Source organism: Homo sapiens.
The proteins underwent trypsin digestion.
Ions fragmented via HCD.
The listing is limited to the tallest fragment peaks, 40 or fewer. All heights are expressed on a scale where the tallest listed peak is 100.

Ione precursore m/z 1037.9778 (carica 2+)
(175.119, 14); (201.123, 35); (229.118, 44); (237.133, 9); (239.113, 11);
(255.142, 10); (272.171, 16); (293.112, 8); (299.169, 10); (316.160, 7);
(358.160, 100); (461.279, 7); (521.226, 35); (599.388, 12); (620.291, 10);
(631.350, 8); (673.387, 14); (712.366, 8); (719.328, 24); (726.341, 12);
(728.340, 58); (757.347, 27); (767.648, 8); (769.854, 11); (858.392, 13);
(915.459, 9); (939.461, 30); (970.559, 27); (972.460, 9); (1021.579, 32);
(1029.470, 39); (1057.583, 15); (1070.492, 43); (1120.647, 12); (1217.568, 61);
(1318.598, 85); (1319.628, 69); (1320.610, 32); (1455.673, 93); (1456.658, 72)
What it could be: {"DLEYVHTFMNVC(+57.02)FFPR": "almost certain"}
Mods: carbamidomethylation on C12
Elemental formula: C96H135N23O25S2
Calculated mass: 2073.9441 Da
Bonds covered: 11 of 15
From protein: Ribonuclease 3 (DROSHA, Q9NRR4)
Location: 1233-1248
Measured neutral mass: 2073.941 Da
Assigned peaks: y1 at 175.12 | a2 at 201.12 | b2 at 229.12 | VH internal at 237.13 | HT internal at 239.11 | y2-NH3 at 255.14 | y2 at 272.17 | EY internal at 293.11 | b3 at 358.16 | b4 at 521.23 | b5 at 620.29 | y11-H2O++ at 719.33 | y5 at 726.34 | y11++ at 728.34 | b6 at 757.35 | b7 at 858.39 | y7 at 939.46 | p-NH3++ at 1029.47 | y8 at 1070.49 | y9 at 1217.57 | y10 at 1318.60 | y11 at 1455.67